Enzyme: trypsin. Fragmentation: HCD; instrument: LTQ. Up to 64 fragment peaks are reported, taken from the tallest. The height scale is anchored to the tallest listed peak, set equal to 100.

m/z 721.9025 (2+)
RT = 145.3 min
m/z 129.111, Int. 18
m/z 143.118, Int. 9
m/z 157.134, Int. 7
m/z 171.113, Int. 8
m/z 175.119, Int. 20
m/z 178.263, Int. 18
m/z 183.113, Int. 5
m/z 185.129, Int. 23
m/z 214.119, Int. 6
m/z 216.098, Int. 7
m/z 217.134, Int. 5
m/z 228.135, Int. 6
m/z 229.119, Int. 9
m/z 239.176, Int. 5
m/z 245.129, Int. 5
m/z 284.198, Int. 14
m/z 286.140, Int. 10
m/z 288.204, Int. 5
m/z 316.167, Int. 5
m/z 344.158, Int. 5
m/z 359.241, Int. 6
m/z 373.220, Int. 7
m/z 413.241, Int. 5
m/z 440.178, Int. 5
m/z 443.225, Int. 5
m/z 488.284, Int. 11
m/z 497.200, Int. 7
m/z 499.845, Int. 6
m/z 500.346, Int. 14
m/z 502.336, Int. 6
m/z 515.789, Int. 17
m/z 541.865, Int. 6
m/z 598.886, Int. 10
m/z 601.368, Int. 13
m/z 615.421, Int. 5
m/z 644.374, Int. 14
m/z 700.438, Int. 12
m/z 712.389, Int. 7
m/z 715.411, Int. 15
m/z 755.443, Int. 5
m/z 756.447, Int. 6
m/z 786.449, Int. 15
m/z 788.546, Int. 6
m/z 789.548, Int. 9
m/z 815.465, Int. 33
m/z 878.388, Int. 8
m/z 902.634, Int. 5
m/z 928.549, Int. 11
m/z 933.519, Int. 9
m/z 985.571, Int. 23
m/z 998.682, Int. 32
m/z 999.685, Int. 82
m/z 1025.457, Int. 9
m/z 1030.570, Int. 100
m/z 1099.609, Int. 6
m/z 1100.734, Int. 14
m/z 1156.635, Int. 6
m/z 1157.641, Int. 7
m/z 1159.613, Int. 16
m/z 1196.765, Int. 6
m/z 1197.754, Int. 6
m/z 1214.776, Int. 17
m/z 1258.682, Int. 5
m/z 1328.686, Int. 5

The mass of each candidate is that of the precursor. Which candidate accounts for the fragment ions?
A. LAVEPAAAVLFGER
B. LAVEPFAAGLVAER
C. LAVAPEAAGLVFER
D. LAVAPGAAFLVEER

Option B, LAVEPFAAGLVAER. Matched b and y ion counts: 9 for A, 12 for B, 5 for C and 5 for D.

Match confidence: 99%
Ion assignments:
  175.119 y1
  644.374 y6
  715.411 y7
  786.449 y8
  933.519 y9
  1030.570 y10
  515.789 y10^2+
  1159.613 y11
  1258.682 y12
  185.129 b2
  284.198 b3
  413.241 b4
  157.134 a2
  316.167 int PFA
Further peaks fit a co-eluting peptide: LGDGNGLDVIEAIR (2+), giving b2 171.113, b3 286.140, y2 288.204, y3 359.241, y4 488.284, y5 601.368, y6 700.438, y7 815.465, y8 928.549, y9 985.571, y10 1099.609, y11 1156.635, y13 1328.686